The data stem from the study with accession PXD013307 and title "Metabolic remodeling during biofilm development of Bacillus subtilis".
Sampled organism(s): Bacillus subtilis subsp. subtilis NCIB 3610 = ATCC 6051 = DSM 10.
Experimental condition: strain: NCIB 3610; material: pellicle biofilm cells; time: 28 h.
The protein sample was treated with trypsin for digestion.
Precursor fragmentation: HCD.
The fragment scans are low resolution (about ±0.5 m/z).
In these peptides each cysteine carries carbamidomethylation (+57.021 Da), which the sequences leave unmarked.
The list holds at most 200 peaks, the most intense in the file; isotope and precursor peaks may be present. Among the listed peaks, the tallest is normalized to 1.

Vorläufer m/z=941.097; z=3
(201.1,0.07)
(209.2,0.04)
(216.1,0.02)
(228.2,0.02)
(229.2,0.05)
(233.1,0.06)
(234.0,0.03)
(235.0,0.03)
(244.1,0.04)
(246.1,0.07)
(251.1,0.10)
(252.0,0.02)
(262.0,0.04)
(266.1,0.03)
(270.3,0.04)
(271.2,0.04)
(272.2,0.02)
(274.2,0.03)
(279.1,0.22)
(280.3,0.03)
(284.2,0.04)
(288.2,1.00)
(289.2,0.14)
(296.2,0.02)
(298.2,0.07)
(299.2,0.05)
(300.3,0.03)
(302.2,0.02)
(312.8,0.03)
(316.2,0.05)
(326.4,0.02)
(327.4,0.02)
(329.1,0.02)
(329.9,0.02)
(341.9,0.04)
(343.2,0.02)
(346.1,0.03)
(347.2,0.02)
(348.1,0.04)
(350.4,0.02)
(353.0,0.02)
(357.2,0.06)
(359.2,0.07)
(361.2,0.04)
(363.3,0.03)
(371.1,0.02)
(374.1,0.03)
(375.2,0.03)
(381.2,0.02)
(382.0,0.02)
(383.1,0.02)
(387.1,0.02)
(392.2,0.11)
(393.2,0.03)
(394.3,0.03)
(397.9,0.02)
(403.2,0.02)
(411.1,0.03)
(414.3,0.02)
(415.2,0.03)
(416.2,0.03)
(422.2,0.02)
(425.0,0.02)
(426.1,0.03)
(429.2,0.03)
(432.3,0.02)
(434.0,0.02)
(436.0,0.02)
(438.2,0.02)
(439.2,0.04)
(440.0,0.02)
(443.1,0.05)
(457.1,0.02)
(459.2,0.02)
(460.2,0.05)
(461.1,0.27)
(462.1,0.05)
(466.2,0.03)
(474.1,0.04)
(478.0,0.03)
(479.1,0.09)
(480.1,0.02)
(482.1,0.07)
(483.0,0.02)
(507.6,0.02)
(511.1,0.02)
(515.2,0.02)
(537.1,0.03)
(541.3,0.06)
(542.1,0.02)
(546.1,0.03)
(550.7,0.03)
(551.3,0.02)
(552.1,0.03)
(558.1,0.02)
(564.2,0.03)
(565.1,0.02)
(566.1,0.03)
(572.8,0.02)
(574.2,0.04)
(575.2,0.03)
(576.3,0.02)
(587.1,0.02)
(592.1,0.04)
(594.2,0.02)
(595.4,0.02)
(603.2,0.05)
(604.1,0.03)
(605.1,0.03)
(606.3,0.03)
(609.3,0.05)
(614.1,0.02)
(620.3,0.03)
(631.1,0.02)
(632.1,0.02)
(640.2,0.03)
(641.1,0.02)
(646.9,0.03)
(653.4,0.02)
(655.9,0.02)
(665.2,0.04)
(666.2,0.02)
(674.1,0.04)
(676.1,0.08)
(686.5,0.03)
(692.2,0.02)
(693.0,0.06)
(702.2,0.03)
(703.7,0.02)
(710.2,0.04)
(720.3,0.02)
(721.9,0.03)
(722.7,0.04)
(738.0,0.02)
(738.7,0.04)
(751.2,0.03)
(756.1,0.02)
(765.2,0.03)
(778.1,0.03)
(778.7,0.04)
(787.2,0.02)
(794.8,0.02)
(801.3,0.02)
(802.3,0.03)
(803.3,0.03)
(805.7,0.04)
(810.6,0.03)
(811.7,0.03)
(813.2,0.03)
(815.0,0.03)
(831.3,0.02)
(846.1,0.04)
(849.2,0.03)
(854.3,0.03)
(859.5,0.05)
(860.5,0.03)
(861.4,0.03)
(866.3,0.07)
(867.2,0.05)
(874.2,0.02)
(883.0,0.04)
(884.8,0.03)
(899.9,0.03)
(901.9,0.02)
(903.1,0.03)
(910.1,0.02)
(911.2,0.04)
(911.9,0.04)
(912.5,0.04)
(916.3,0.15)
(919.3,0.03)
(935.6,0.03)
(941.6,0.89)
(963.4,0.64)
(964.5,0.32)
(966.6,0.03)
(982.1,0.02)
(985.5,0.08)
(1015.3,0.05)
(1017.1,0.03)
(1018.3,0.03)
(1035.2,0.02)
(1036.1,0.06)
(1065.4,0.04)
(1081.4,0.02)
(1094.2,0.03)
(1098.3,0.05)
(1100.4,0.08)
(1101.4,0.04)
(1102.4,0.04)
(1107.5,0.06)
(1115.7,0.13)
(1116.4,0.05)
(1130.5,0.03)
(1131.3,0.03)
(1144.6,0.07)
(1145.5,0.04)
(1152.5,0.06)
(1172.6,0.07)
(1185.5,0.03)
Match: YDISICTFGHAGDGNLHPTCTTDIR [0.99]
Mods: only the fixed ones; Elemental formula: C119H181N35O41S2; Calculated monoisotopic mass: 2820.2596 Da; Explained intensity: 31%; Cleavages seen: 9 of 24; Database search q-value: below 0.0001; Source protein: Glycolate oxidase subunit GlcD (glcD, P94535); Precursor neutral mass: 2820.269 Da; Residues the ladder does not order: Y1-D2, C6-L16, T19-T22, I24-R25
Peak labels: 288.2 = y2; 403.2 = y3; 866.3 = y7; 963.4 = y8; 1100.4 = y9; 1115.7 = y20 2+; 279.1 = b2; 392.2 = b3; 479.1 = b4; 461.1 = b4-H2O; 251.1 = a2; 393.2 = b3 M+1; 462.1 = b4-H2O M+1; 480.1 = b4 M+1; 964.5 = y8 M+1; 1101.4 = y9 M+1